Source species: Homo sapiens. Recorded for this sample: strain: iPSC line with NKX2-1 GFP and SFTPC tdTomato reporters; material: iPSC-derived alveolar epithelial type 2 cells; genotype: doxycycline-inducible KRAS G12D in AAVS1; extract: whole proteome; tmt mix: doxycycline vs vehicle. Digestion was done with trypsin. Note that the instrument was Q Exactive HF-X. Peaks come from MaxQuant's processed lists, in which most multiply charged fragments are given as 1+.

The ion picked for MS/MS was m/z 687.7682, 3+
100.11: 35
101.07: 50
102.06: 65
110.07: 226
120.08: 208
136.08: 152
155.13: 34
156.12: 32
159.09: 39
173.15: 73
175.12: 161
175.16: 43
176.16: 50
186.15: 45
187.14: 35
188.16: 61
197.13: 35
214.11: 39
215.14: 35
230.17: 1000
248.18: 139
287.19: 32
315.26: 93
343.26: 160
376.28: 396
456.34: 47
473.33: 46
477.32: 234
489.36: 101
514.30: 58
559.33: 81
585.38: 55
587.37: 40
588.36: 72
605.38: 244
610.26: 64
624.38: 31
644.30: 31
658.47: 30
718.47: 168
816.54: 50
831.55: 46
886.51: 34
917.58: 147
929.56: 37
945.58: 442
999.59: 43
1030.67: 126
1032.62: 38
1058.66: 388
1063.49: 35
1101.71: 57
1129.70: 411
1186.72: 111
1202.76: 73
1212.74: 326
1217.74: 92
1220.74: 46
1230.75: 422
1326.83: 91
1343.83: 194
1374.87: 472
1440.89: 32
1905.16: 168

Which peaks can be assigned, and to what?
ion	m/z
immonium Q	101.07
immonium E	102.06
TL-CO internal	187.14
TL-H2O internal	197.13
TL internal	215.14
intact tag	230.17
y1	376.28
y2	477.32
y3-H2O	587.37
y3-NH3	588.36
y3	605.38
b2	658.47
y4	718.47
b4	816.54
y5	831.55
a5	917.58
b5	945.58
a6	1030.67
b6	1058.66
a7	1101.71
b7	1129.70
a8	1202.76
b8-H2O	1212.74
b8	1230.75
b9	1343.83

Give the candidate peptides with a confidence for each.
#1 [TMT6plex]-AK[TMT6plex]ASELATLIQTK[TMT6plex] - almost certain

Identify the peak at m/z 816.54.
mz=816.54; ion=b4; description=the first 4 residues (AKAS), charge 1+